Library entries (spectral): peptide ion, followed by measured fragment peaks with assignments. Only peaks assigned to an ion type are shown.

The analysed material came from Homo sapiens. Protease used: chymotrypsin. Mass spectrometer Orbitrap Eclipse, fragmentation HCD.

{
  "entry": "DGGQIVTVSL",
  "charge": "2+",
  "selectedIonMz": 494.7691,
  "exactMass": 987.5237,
  "mz": [132.102,145.060,186.087,187.108,201.123,213.160,219.134,242.151,288.156,299.172,340.125,341.110,358.137,387.226,443.225,454.196,471.221,542.294,570.290,643.341,653.327,671.338,752.394],
  "int": [419,42,57,68,262,33,999,35,35,41,49,74,363,37,125,183,322,98,157,36,350,122,47],
  "annotation": ["y1","a2","int GQ","int VS","y2-H2O","int IV","y2","int QI","int TVS","int GQI","b4-H2O","b4-NH3","b4","int VTVS","a5","b5-NH3","b5","a6","b6","a7","b7-H2O","b7","b8-H2O"]
}
Confidence: secure

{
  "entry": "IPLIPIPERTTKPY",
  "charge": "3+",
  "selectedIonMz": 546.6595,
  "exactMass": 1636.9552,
  "mz": [136.076,182.081,183.149,211.144,279.135,324.229,437.312,496.265,508.275,508.965,509.299,552.810,601.333,601.835,657.876,713.392,991.521,1201.655],
  "int": [309,146,999,883,379,341,53,392,59,157,190,47,596,603,241,93,852,354],
  "annotation": ["Y immonium","y1","a2","b2","y2","b3","b4","y8^2+","y4","y13^3+","y13^3+ isotope","y9^2+","y10^2+","y10^2+ isotope","y11^2+","int PERTTK","y8","y10"]
}
Confidence: secure

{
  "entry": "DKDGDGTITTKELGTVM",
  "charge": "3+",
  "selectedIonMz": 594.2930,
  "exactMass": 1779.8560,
  "mz": [150.058,226.120,244.131,249.128,359.159,531.210,631.306,671.271,679.345,689.282,757.878,758.379,766.885,784.356,802.373,903.420,979.524,986.457,1004.466,1261.601],
  "int": [999,111,107,303,132,161,90,279,197,365,291,308,91,172,252,127,160,87,125,96],
  "annotation": ["y1","b2-H2O","b2","y2","b3","b5","b12^2+","b7-H2O","b13-NH3^2+","b7","b15-H2O^2+","b15-NH3^2+","b15^2+","b8-H2O","b8","b9","y9","b10-H2O","b10","b12"]
}
Confidence: secure